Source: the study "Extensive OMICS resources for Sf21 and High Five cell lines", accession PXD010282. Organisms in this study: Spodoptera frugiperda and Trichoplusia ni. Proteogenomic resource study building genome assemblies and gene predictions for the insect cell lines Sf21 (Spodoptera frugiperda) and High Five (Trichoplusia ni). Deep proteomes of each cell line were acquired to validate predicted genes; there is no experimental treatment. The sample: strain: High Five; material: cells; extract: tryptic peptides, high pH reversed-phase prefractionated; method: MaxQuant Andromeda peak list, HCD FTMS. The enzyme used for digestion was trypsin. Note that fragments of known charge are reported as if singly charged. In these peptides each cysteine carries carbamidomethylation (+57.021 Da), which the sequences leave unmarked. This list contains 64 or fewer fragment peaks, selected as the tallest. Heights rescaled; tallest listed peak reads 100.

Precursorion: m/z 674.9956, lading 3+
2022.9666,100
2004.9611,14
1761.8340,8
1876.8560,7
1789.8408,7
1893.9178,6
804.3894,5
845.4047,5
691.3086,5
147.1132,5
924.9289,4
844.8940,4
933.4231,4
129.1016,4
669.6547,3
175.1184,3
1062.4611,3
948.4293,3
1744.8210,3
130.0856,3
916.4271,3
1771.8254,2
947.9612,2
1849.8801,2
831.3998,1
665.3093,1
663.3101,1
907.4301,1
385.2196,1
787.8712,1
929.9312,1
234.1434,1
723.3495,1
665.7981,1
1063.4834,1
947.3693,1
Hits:
* EREEFLEELNRENTSK - secure
Mods: none
Formula: C84H135N25O33
Calculated mass: 2021.9654 Da
Error: -0.2 ppm
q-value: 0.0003
From protein: E3 ubiquitin-protein ligase CHFR (LOC113497420, A0A7E5VWQ3)
Residues: 255-270
Observed mass: 2021.965 Da
Peak labels: 2022.9666 [prec], 1761.8340 [a14], 1876.8560 [b15], 1789.8408 [b14], 1893.9178 [y15], 804.3894 [b6], 691.3086 [b5], 147.1132 [y1], 844.8940 [b13++], 933.4231 [b7], 129.1016 [y1-H2O], 1062.4611 [b8], 130.0856 [y1-NH3], 1771.8254 [b14-H2O], 831.3998 [y7-NH3], 663.3101 [a5], 787.8712 [b12++], 929.9312 [b15-H2O++], 234.1434 [y2], 723.3495 [b11++]